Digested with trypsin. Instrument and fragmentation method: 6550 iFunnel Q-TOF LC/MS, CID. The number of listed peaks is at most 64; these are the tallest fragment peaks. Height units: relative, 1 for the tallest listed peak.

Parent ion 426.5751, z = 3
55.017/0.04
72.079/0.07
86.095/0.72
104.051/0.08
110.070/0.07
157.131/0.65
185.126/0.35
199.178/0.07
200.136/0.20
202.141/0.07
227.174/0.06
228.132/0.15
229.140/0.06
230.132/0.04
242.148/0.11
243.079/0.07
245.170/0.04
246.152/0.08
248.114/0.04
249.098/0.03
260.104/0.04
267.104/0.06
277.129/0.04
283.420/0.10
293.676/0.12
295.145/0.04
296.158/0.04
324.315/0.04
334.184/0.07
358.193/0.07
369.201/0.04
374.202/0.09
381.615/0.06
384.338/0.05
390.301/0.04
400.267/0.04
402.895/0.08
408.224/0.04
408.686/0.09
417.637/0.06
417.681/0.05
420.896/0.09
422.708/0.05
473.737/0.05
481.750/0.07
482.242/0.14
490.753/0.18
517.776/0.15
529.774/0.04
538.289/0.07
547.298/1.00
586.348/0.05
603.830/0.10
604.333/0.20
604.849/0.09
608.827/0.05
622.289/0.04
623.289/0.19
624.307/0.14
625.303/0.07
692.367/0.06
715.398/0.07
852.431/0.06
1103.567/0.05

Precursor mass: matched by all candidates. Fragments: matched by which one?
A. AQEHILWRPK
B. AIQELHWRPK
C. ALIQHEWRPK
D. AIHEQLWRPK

The answer is C. b and y ions with a match: 6 for A, 8 for B, 12 for C and 8 for D.

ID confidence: 99%
Assignments: immonium L/I at 86.095 | immonium H at 110.070 | a2+ at 157.131 | b2+ at 185.126 | internal LI-CO at 199.178 | internal LI at 227.174 | internal IQ at 242.148 | y4++ at 293.676 | y5++ at 358.193 | y3+ at 400.267 | y9+++ at 402.895 | precursor-NH3+++ at 420.896 | y7-H2O++ at 481.750 | y7-NH3++ at 482.242 | y7++ at 490.753 | b8++ at 517.776 | y8-H2O++ at 538.289 | y8++ at 547.298 | y4+ at 586.348 | y9++ at 603.830 | b6+ at 692.367 | y5+ at 715.398 | y6+ at 852.431